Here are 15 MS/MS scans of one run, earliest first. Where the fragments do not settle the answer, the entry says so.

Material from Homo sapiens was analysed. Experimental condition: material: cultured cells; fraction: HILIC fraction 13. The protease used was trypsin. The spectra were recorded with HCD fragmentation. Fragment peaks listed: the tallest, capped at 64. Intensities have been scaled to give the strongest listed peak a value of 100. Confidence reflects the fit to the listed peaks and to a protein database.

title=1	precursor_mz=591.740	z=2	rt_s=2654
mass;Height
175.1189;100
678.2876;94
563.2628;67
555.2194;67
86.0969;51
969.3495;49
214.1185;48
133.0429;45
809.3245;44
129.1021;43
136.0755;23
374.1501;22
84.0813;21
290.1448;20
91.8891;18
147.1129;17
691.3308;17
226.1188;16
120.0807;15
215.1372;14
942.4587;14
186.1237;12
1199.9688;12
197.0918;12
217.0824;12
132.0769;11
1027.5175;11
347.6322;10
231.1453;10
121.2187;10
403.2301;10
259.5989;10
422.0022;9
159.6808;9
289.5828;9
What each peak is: [(175.1189, "y1"), (678.2876, "y5"), (563.2628, "y4"), (86.0969, "immonium L/I"), (969.3495, "y7"), (214.1185, "b2"), (133.0429, "immonium C(cam)"), (809.3245, "y6"), (374.1501, "b3"), (290.1448, "y2"), (186.1237, "a2"), (197.0918, "b2-NH3"), (403.2301, "y3")]
Candidate sequences:
- VNC[Carbamidomethyl]MDC[Carbamidomethyl]LDR (confidence 99%)

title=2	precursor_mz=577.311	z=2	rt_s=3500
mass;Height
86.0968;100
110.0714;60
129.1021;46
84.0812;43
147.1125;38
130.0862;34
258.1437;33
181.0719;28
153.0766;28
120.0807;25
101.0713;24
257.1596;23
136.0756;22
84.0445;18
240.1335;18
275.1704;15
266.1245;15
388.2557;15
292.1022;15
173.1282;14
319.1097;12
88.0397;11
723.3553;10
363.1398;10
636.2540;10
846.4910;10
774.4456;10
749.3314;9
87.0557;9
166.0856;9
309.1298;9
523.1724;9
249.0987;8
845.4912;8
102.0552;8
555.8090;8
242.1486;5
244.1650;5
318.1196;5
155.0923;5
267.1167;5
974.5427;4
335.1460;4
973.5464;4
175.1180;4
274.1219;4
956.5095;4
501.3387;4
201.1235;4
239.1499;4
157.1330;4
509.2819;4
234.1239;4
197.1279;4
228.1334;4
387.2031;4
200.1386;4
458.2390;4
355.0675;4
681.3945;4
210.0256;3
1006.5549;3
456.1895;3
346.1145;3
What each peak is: [(86.0968, "immonium L/I"), (110.0714, "immonium H"), (129.1021, "y1-H2O"), (84.0812, "immonium K-NH3"), (147.1125, "y1"), (130.0862, "y1-NH3"), (258.1437, "y2-NH3"), (181.0719, "b1"), (153.0766, "a1"), (101.0713, "immonium Q"), (257.1596, "y2-H2O"), (84.0445, "immonium Q-NH3"), (275.1704, "y2"), (388.2557, "y3"), (292.1022, "b2-NH3"), (363.1398, "b3-NH3"), (636.2540, "b5-NH3"), (774.4456, "y6"), (749.3314, "b6-NH3"), (309.1298, "b2"), (523.1724, "b4-NH3"), (845.4912, "y7"), (242.1486, "internal-LQ"), (974.5427, "y8 isotope"), (973.5464, "y8"), (274.1219, "internal-C[Carbamidomethyl]L"), (501.3387, "y4"), (387.2031, "internal-C[Carbamidomethyl]LL"), (458.2390, "internal-AC[Carbamidomethyl]LL")]
Candidate sequences:
- [Carbamyl]-HQAC[Carbamidomethyl]LLLQK (confidence 99%)

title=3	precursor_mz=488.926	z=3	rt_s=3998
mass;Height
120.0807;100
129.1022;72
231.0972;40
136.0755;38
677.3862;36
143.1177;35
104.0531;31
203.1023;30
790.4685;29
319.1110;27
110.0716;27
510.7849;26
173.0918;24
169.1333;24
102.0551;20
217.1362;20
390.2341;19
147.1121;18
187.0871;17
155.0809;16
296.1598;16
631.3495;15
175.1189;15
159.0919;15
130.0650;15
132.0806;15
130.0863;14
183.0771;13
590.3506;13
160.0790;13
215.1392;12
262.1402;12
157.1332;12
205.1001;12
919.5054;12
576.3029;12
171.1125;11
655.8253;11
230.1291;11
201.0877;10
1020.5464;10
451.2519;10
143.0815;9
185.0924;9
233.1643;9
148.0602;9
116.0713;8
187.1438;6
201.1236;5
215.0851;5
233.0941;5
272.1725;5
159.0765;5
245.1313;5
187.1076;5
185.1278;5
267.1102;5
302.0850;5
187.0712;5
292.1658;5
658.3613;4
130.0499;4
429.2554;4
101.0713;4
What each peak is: [(129.1022, "y1-H2O"), (677.3862, "y6"), (104.0531, "immonium M"), (790.4685, "y7"), (510.7849, "y9++"), (173.0918, "a2"), (102.0551, "a1"), (390.2341, "y3"), (147.1121, "y1"), (296.1598, "b3-H2O"), (130.0863, "y1-NH3"), (183.0771, "b2-H2O"), (590.3506, "y5"), (262.1402, "y2"), (919.5054, "y8"), (576.3029, "y10++"), (201.0877, "b2"), (1020.5464, "y9"), (451.2519, "y8-H2O++"), (187.1076, "y3-NH3++")]
Candidate sequences:
- EALMTELSTVKDK (confidence 99%)

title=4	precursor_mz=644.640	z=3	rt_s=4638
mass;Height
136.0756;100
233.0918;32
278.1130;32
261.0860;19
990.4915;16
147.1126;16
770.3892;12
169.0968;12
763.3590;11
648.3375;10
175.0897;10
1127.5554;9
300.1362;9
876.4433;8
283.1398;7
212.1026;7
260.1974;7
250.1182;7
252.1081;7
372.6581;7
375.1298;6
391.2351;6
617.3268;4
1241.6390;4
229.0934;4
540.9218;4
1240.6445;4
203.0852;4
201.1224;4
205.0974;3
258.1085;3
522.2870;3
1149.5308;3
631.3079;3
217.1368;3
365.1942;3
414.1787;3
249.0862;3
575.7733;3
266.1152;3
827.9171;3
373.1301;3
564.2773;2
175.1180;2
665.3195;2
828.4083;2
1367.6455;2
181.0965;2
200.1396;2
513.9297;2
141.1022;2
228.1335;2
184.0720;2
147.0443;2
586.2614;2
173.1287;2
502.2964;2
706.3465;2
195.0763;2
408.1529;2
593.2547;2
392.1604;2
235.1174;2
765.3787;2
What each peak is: [(136.0756, "immonium Y"), (278.1130, "b2"), (261.0860, "b2-NH3"), (990.4915, "y8"), (147.1126, "y1"), (770.3892, "y13++"), (169.0968, "internal-PA"), (763.3590, "y6"), (648.3375, "y5"), (175.0897, "internal-AM-CO"), (1127.5554, "y9"), (300.1362, "internal-PAM"), (876.4433, "y7"), (260.1974, "y2"), (250.1182, "a2"), (252.1081, "internal-HN"), (375.1298, "b3-H2O"), (391.2351, "y3"), (1241.6390, "y10 isotope"), (1240.6445, "y10"), (203.0852, "internal-AM"), (258.1085, "internal-QE"), (631.3079, "y5-NH3"), (365.1942, "internal-LHN"), (564.2773, "y9++"), (200.1396, "internal-NI-CO"), (513.9297, "y13+++"), (141.1022, "internal-PA-CO"), (228.1335, "internal-NI")]
Candidate sequences:
- YNN[Deamidated]PAMLHNIDQEMLK (confidence 55%)
- YNNPAMLHNIDQEMLK selected as M+1 (confidence 45%)

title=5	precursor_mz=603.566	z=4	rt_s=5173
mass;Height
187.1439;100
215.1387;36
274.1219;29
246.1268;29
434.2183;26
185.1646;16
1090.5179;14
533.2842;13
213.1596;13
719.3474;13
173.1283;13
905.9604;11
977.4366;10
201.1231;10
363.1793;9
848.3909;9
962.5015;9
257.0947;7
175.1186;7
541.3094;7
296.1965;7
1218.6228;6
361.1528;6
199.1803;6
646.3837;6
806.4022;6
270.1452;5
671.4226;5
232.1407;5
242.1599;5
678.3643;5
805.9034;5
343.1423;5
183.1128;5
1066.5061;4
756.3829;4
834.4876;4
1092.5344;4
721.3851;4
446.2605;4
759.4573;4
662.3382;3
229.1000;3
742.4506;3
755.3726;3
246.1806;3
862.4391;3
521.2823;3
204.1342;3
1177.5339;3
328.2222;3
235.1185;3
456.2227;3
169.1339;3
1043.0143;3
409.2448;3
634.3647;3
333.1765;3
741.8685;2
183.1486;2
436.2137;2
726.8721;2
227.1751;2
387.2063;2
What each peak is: [(187.1439, "a2"), (215.1387, "b2"), (274.1219, "internal-LC[Carbamidomethyl]"), (246.1268, "internal-LC[Carbamidomethyl]-CO"), (434.2183, "y4"), (1090.5179, "y10"), (533.2842, "y5"), (719.3474, "y7"), (173.1283, "internal-LS-CO"), (905.9604, "y17++"), (977.4366, "y9"), (201.1231, "internal-LS"), (363.1793, "y3"), (848.3909, "y8"), (962.5015, "y18++"), (175.1186, "y1"), (1218.6228, "y11"), (361.1528, "internal-C[Carbamidomethyl]LS"), (199.1803, "internal-LL-CO"), (806.4022, "y15++ isotope"), (232.1407, "y2"), (805.9034, "y15++"), (343.1423, "internal-C[Carbamidomethyl]LS-H2O"), (183.1128, "internal-LS-H2O"), (662.3382, "y6"), (755.3726, "y14++"), (862.4391, "y16++"), (328.2222, "b3"), (235.1185, "internal-PH"), (726.8721, "y13++"), (227.1751, "internal-LL"), (387.2063, "internal-LLC[Carbamidomethyl]")]
Candidate sequences:
- TLLC[Carbamidomethyl]LSLTGPHKLEEGEVAMGR (confidence 99%)

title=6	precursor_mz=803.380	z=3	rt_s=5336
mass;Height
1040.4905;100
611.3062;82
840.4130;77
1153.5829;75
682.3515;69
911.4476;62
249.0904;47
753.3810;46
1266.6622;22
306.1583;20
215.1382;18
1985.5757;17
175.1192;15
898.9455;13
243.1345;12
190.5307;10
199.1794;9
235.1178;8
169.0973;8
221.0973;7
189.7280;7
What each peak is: [(1040.4905, "y10"), (611.3062, "y5"), (840.4130, "y8"), (1153.5829, "y11"), (682.3515, "y6"), (911.4476, "y9"), (249.0904, "b2"), (753.3810, "y7"), (1266.6622, "y12"), (306.1583, "y2"), (215.1382, "internal-TL"), (175.1192, "y1"), (243.1345, "internal-LE"), (235.1178, "internal-PH"), (169.0973, "internal-AP"), (221.0973, "a2")]
Candidate sequences:
- M[Oxidation]TGGGFGGC[Carbamidomethyl]TVTLLEASAAPHAMR (confidence 90%)

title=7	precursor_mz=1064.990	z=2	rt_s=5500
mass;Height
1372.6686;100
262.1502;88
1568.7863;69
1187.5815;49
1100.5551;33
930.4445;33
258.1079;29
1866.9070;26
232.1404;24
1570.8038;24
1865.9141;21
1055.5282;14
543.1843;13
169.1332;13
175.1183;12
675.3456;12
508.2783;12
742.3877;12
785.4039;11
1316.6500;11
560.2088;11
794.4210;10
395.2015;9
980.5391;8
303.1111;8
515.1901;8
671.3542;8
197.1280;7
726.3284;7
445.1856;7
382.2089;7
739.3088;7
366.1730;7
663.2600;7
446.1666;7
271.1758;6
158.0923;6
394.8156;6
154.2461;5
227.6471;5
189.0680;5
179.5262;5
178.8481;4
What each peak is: [(1372.6686, "y13"), (1568.7863, "y15"), (1187.5815, "y11"), (1100.5551, "y10"), (930.4445, "y8"), (258.1079, "b3"), (232.1404, "y2"), (543.1843, "b6-H2O"), (169.1332, "internal-PV-CO"), (175.1183, "y1"), (508.2783, "y4"), (742.3877, "y6"), (395.2015, "y3"), (671.3542, "y5"), (197.1280, "internal-PV"), (382.2089, "internal-PVGQ"), (739.3088, "b8-H2O"), (446.1666, "b5"), (158.0923, "y1-NH3"), (189.0680, "internal-MG")]
Candidate sequences:
- AADMGN[Deamidated]PVGQSGLGMAYLYGR (confidence 70%)
- AADMGNPVGQSGLGMAYLYGR selected as M+1 (confidence 30%)

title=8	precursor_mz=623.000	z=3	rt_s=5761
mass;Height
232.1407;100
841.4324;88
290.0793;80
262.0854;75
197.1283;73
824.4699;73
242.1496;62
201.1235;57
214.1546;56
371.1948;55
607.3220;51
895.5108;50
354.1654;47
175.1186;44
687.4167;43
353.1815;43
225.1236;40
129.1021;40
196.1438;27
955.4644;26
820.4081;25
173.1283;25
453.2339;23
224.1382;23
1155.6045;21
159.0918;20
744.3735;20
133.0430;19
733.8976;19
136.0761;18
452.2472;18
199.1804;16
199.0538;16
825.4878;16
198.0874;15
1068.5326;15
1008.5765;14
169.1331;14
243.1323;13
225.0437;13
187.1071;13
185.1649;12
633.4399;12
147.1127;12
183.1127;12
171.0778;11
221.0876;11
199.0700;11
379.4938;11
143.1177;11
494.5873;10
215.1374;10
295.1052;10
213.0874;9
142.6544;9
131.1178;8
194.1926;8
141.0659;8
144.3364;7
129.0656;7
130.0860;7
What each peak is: [(232.1407, "y2"), (841.4324, "y7"), (242.1496, "b2"), (201.1235, "internal-SI"), (214.1546, "a2"), (371.1948, "b3"), (607.3220, "y5"), (354.1654, "b3-NH3"), (175.1186, "y1"), (353.1815, "b3-H2O"), (225.1236, "b2-NH3"), (955.4644, "y8"), (173.1283, "internal-SI-CO"), (453.2339, "b4-NH3"), (224.1382, "b2-H2O"), (1155.6045, "y10"), (744.3735, "y6"), (452.2472, "b4-H2O"), (243.1323, "internal-LE"), (183.1127, "internal-SI-H2O"), (215.1374, "internal-LE-CO")]
Candidate sequences:
- QLEVLQSINPHFLDGR selected as M+1 (confidence 90%)

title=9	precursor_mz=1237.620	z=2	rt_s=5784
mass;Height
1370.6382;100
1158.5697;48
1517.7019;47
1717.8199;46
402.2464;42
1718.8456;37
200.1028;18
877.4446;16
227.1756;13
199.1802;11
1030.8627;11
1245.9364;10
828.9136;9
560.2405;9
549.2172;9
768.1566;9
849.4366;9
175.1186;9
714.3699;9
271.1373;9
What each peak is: [(1370.6382, "y12"), (1158.5697, "y10"), (1517.7019, "y13"), (1717.8199, "y15"), (402.2464, "y3"), (200.1028, "internal-AQ"), (877.4446, "y7"), (227.1756, "b2"), (199.1802, "a2"), (175.1186, "y1"), (271.1373, "internal-AQA")]
Candidate sequences:
- LIAQAC[Carbamidomethyl]VSIFPDSGHFNVDNIR selected as M+1 (confidence 90%)

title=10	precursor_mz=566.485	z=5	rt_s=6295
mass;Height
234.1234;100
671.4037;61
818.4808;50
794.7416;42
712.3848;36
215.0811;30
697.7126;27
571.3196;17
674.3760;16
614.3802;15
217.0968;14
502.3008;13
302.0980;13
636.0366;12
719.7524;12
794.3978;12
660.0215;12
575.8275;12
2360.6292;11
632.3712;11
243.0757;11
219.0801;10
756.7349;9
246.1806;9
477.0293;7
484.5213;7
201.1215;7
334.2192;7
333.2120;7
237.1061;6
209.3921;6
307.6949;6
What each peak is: [(234.1234, "a2"), (671.4037, "y7"), (818.4808, "y8"), (712.3848, "y19+++"), (614.3802, "y6"), (502.3008, "y10++"), (302.0980, "internal-GED"), (794.3978, "y21+++"), (575.8275, "y11++"), (632.3712, "y12++"), (246.1806, "y2"), (201.1215, "internal-LS"), (333.2120, "y3"), (307.6949, "y6++")]
Candidate sequences:
- NFGEDMDDERLKDLFGKFGPALSVK (confidence 90%)

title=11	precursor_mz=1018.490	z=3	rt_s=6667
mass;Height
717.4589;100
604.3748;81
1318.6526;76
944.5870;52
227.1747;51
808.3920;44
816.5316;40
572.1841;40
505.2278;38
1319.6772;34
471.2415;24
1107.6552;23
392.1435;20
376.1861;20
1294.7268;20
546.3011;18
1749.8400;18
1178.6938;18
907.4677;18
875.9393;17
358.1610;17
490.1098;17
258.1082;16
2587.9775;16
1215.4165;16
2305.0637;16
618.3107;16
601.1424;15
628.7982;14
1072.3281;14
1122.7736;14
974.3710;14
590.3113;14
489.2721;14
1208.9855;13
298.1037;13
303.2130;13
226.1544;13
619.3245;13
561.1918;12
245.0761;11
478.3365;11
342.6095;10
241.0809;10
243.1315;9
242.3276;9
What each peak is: [(717.4589, "y6"), (604.3748, "y5"), (944.5870, "y8"), (227.1747, "b2"), (816.5316, "y7"), (572.1841, "internal-PDEDD"), (505.2278, "internal-LEDF"), (471.2415, "b4"), (1107.6552, "y9"), (392.1435, "internal-EDF"), (376.1861, "internal-DFL"), (1178.6938, "y10"), (358.1610, "internal-LED"), (258.1082, "internal-QE"), (2305.0637, "y20-NH3"), (618.3107, "b5"), (303.2130, "y2"), (245.0761, "internal-ED"), (243.1315, "internal-LE")]
Candidate sequences:
- LLEDFLQEGEEPDEDDAYQVLSTLKR selected as M+1 (confidence 45%)
- LLEDFLQ[Deamidated]EGEEPDEDDAYQVLSTLKR (confidence 40%)

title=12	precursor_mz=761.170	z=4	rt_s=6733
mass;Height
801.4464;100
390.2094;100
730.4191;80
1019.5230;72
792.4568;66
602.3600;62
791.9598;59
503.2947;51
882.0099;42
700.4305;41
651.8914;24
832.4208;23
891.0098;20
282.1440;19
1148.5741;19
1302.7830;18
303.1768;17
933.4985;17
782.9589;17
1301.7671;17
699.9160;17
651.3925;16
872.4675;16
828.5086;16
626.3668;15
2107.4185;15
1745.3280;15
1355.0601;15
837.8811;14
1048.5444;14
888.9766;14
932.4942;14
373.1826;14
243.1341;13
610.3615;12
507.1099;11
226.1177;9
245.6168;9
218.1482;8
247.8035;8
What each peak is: [(801.4464, "y7"), (390.2094, "y3"), (730.4191, "y6"), (1019.5230, "y9"), (792.4568, "b15++ isotope"), (602.3600, "y5"), (791.9598, "b15++"), (503.2947, "y4"), (882.0099, "b17-H2O++"), (651.8914, "b12++ isotope"), (891.0098, "b17++"), (282.1440, "internal-PPS"), (1148.5741, "y10"), (303.1768, "y2"), (782.9589, "b15-H2O++"), (1301.7671, "b12"), (699.9160, "b13++"), (651.3925, "b12++"), (932.4942, "y8"), (373.1826, "y3-NH3"), (243.1341, "internal-LE")]
Candidate sequences:
- KLVLLGPHVLC[Carbamidomethyl]APPSPTLESMAQVLSQR (confidence 90%)

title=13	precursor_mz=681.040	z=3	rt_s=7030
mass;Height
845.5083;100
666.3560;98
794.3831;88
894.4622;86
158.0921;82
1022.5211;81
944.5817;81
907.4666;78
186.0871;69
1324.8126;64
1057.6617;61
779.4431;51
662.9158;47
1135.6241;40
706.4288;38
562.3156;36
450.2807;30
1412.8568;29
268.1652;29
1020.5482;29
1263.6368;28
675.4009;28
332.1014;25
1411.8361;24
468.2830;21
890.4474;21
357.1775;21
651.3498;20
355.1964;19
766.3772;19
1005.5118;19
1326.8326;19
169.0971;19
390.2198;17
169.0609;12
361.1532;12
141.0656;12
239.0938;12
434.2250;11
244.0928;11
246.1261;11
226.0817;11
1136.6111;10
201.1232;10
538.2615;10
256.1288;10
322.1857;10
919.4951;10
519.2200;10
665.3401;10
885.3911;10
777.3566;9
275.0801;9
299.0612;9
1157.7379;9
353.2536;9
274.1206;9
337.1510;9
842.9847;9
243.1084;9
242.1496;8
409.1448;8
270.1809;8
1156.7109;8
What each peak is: [(845.5083, "y8"), (158.0921, "a2"), (944.5817, "y9"), (186.0871, "b2"), (1324.8126, "y13"), (1057.6617, "y10"), (662.9158, "y13++"), (706.4288, "y14++"), (562.3156, "y5"), (268.1652, "internal-PAV"), (675.4009, "y6"), (332.1014, "internal-GNC[Carbamidomethyl]"), (1411.8361, "y14"), (355.1964, "internal-SPAV"), (169.0609, "b2-NH3"), (361.1532, "internal-C[Carbamidomethyl]LS"), (434.2250, "y4"), (226.0817, "b3-NH3"), (256.1288, "internal-SPA"), (885.3911, "b9"), (842.9847, "y16++"), (243.1084, "b3"), (270.1809, "internal-IVG"), (1156.7109, "y11")]
Candidate sequences:
- NAGNC[Carbamidomethyl]LSPAVIVGLLKEASK (confidence 99%)

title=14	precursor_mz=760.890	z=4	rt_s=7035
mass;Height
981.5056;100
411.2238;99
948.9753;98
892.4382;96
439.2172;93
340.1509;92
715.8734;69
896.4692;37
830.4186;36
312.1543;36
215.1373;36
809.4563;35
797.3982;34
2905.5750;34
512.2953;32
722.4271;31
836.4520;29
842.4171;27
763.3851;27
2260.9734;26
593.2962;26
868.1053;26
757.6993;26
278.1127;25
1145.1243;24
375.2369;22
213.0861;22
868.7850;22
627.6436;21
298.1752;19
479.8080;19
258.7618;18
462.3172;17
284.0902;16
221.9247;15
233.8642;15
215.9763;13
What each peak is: [(981.5056, "y9"), (411.2238, "a4"), (948.9753, "y17++"), (892.4382, "y16++"), (439.2172, "b4"), (340.1509, "b3"), (715.8734, "y13++"), (830.4186, "y22+++"), (312.1543, "a3"), (215.1373, "internal-LT"), (809.4563, "y7"), (797.3982, "b14-NH3++"), (512.2953, "y4"), (722.4271, "y6"), (868.1053, "y23+++"), (278.1127, "internal-YN"), (375.2369, "y3"), (298.1752, "internal-SPL")]
Candidate sequences:
- [Gln->pyro-Glu]-QDIVLTTYNILTHDYGTKGDSPLHSIR (confidence 90%)

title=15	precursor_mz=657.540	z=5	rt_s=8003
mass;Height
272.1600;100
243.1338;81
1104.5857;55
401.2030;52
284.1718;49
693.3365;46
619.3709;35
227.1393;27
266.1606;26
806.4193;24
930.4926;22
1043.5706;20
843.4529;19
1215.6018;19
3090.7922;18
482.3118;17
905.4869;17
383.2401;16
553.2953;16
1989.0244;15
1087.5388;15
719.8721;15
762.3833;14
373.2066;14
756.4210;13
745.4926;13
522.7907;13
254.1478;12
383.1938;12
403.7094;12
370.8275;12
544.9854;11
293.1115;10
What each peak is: [(272.1600, "b3"), (243.1338, "internal-LE"), (401.2030, "b4"), (284.1718, "y2"), (693.3365, "internal-PPDFVH"), (619.3709, "y5"), (266.1606, "y2-H2O"), (930.4926, "y8"), (1043.5706, "y9"), (843.4529, "y7"), (482.3118, "y4"), (383.2401, "y3"), (762.3833, "y13++"), (373.2066, "a4"), (756.4210, "y6"), (254.1478, "b3-H2O"), (383.1938, "b4-H2O"), (293.1115, "internal-EY")]
Candidate sequences:
- SALEPPDFVHLVAQIAAGMEYLSSHHVVHK selected as M+1 (confidence 85%)
- SALEPPDFVHLVAQ[Deamidated]IAAGMEYLSSHHVVHK (confidence 5%)